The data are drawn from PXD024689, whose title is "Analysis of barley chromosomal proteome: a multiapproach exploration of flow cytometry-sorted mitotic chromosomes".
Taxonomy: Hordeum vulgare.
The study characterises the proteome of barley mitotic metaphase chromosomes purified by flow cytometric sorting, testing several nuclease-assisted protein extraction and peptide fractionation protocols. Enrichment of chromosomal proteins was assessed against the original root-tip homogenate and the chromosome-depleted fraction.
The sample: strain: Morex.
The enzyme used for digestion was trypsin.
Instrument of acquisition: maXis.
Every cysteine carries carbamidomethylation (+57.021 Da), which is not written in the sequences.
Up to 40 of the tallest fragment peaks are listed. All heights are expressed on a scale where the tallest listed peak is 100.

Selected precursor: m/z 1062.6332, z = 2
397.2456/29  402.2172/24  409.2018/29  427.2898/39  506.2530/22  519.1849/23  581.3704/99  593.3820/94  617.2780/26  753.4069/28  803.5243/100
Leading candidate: SLLPVAGDDLLNLPLPHVIK
Confidence: tentative
Alternative assignments: none close
Fragment matches:
803.5243	y7
581.3704	b6
593.3820	y5
753.4069	b8